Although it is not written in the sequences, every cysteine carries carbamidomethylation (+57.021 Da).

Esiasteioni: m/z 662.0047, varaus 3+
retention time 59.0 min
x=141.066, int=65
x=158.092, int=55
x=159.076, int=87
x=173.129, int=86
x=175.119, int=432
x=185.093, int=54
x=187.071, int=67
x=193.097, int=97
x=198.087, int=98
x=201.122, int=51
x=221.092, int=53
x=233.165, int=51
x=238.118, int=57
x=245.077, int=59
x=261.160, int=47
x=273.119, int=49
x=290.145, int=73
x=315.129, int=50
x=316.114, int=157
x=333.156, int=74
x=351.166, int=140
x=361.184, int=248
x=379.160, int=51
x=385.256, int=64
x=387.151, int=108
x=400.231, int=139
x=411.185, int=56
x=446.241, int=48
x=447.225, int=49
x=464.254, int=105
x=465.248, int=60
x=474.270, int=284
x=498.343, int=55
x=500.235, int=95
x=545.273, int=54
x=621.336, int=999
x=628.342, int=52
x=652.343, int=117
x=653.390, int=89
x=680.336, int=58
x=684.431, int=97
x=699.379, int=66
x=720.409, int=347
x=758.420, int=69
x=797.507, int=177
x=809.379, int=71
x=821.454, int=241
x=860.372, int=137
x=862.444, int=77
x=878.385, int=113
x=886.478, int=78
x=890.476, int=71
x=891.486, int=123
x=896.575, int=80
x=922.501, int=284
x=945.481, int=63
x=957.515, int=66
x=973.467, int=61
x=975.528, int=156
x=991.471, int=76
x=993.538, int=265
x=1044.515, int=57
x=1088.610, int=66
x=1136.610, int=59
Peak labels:
175.119	y1 +R
290.145	y2 +D
361.184	y3 +A
474.270	y4 +L
621.336	y5 +F
720.409	y6 +V
821.454	y7 +T
922.501	y8 +T
993.538	y9 +A
159.076	b2 +GT
379.160	b4 +GY
878.385	b9
991.471	b10 +I
158.092	y1-17
273.119	y2-17
975.528	y9-18
1088.610	y10-18
141.066	b2-18
198.087	b3-18
545.273	b6-18
860.372	b9-18
973.467	b10-18
1044.515	b11-18
351.166	a4
173.129	internal-TV-28
187.071	internal-AD
193.097	internal-GY-28
201.122	internal-TV
221.092	internal-GY
233.165	internal-FL-28
245.077	internal-DE
261.160	internal-FL
316.114	internal-ADE
387.151	internal-ADEA
447.225	internal-FLAD
Candidates, best first:
1. GTGYLADEAIATTVFLADR - 0.99
Modifications: none
Calculated monoisotopic mass: 1982.9949 Da
Bond coverage: 12 of 18
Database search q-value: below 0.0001
Protein match: AAA+ ATPase domain-containing protein (FRAAL1932, Q0RPF1)
Residues: 28-46
Species: Frankia alni
Order not shown by the fragments: G1-T2, G3-Y4, L5-A9

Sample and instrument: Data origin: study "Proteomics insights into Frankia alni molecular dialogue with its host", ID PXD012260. In terms of species, the sample is from Frankia alni ACN14a. Sample conditions: strain: ACN14a. The protease used was trypsin. The mass spectrometer used for acquisition was Q Exactive.